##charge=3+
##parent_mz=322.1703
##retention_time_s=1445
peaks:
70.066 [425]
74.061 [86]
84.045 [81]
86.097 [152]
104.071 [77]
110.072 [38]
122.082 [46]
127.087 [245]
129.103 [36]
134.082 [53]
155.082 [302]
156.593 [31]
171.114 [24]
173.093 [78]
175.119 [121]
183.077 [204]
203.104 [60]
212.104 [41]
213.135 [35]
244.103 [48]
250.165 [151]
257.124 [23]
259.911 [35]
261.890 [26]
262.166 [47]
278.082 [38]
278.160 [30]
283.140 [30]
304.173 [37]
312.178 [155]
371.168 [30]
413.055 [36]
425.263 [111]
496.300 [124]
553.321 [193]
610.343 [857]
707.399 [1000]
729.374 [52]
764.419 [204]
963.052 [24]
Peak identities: 70.066 = imm(P), 84.045 = imm(E-H2O), 86.097 = imm(L/I), 110.072 = imm(H), 127.087 = GP-CO internal, 155.082 = GP internal, 156.593 = y2++, 173.093 = a2, 175.119 = y1, 183.077 = b2-H2O, 212.104 = GPG internal, 213.135 = y3++, 283.140 = AGPG internal, 312.178 = y2, 425.263 = y3, 496.300 = y4, 553.321 = y5, 610.343 = y6, 707.399 = y7, 764.419 = y8
Putative peptide: EAGPGGALHR
P(correct): 99%
PTMs: none | Intensity explained: 82% | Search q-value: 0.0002 | Species: Homo sapiens | Precursor neutral mass: 963.489 Da | Residues whose order the peaks leave open: E1-A2

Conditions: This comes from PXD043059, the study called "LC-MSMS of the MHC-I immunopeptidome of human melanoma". Sample: Homo sapiens. Digestion protocol: none (no protease). Instrument of acquisition: orbitrap.